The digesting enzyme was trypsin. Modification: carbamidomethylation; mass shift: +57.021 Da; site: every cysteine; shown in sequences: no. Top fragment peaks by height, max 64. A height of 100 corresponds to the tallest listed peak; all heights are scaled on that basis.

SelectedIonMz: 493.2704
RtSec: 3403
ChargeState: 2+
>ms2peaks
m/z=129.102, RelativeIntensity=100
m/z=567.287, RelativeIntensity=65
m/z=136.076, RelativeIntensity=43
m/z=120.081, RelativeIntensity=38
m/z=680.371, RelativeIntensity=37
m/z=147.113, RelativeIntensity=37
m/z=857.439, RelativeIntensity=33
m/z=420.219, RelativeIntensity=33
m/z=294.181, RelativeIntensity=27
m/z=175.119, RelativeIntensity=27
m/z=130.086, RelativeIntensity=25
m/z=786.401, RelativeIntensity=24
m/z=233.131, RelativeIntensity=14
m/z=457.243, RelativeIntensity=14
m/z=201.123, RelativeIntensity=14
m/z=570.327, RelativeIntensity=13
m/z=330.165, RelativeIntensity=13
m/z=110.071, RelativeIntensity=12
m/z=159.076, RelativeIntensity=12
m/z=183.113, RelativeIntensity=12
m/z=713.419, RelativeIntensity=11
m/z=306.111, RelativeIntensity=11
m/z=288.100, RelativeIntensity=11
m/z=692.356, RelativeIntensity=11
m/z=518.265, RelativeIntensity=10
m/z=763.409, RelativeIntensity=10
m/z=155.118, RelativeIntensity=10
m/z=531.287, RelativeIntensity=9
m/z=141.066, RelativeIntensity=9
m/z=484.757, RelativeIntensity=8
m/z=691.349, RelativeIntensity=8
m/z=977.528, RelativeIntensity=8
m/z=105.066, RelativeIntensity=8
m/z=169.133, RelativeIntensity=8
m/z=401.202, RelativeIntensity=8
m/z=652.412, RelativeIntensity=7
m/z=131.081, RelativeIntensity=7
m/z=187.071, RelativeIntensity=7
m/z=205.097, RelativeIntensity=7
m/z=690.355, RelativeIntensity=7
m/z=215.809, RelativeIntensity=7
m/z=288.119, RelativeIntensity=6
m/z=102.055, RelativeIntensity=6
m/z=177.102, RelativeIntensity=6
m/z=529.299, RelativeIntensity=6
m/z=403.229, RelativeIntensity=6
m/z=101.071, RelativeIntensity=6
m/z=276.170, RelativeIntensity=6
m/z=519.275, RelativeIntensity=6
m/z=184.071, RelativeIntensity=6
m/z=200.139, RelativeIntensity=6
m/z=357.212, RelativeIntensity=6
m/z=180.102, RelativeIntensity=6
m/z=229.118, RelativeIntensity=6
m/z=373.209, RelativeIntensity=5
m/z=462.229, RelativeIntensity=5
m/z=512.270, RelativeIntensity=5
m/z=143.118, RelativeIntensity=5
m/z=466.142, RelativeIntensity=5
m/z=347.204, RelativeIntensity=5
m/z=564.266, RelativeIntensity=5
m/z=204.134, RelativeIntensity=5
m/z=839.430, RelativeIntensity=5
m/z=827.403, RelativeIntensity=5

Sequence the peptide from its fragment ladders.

Precursor (2+) at m/z 493.2704: neutral mass 984.526 Da.

y fragments, read from the C-terminus, starting with one water and one proton (19.018):
y1 147.113: +128.095 = K
y2 294.181: +147.068 = F
y3 457.243: +163.062 = Y
y4 570.327: +113.084 = L/I
y6 786.401: +216.074 = tentatively D + T, or E + S, order unknown
y7 857.439: +71.038 = A
MH+ - last y ion: 128.09 = K

b series from the N-terminal end, starting value H+ (1.007):
b2 200.139: +199.132 = tentatively A + K, order unknown
b 529.299: +329.160 = an unassigned stretch
b 692.356: +163.057 = Y
b 839.430: +147.074 = F
From: last b ion; to: whole peptide (MH+ - H2O); difference: 128.09 = K

Sequence with mass gaps: KA[216.074 Da]LYFK. Mass does not tell L from I, so L stands for either.

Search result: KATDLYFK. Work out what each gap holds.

216.074 = TD (calculated 216.075)
Peptide mass: 984.528 Da (calculated).

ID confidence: secure
Annotation: Imm-F 120.08, y(1)-18 129.10, y(1)-17 130.09, Imm-Y 136.08, y(1) 147.11, b(2)-17 183.11, b(2) 200.14, y(2)-18 276.17, internal-ATD 288.12, y(2) 294.18, internal-TDL 330.17, internal-ATDL 401.20, b(7)^2+ 420.22, y(3) 457.24, p-17^2+ 484.76, b(5)-17 512.27, b(5) 529.30, y(4) 570.33, b(6) 692.36, y(6) 786.40, b(7) 839.43, y(7) 857.44